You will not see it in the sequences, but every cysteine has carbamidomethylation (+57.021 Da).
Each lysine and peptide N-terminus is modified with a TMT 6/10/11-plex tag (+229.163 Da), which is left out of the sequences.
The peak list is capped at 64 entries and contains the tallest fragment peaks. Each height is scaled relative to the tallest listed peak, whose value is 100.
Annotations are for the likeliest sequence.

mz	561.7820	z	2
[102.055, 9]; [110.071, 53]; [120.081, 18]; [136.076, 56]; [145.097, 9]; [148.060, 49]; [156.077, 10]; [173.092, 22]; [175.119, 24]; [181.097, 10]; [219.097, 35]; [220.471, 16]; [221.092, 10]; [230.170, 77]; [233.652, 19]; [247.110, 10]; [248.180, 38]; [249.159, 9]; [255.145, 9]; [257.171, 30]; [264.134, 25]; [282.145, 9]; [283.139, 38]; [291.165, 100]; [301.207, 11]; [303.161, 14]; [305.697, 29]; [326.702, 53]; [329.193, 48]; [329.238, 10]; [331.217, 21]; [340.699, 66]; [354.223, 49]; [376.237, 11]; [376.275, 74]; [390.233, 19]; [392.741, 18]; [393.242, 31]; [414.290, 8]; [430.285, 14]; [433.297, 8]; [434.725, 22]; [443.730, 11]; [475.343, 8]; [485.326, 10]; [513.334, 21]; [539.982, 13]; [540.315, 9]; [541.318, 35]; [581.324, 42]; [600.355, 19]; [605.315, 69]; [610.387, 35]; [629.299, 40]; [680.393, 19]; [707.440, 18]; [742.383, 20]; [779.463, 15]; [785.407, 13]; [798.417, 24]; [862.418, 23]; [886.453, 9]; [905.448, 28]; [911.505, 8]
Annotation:
148.060 y1
219.097 y2
605.315 b3
541.318 b3-64
785.407 b5-18
886.453 b6-18
911.505 b7-64
102.055 imm(E)
230.170 whole tag
Call: M(ox)IDPTTAE 0.90
PTMs: oxidation on M1
Chemical formula: C44[13C]4H80N9[15N]O18S
Monoisotopic mass: 1121.5477 Da
Precursor error: +1.5 ppm
Share of listed intensity explained: 18%
Species: Oceanidesulfovibrio marinus
Stretches of unproven order: M1-D3, P4-T6
Likely interfering peptide: VHDVVYLGQDGPR, 3+, precursor 561.97. Ions: y1 175.119, y3 329.193, b3 581.324, y6 629.299, b4 680.393, y7 742.383, b5 779.463, y8 905.448

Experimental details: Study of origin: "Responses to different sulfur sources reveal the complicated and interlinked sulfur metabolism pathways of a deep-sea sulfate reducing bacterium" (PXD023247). Source species: Oceanidesulfovibrio marinus. Experimental condition: run type: fraction series; strain: CS1; material: cells. Peptides were produced with trypsin as the protease. Setup: Q Exactive Plus, HCD.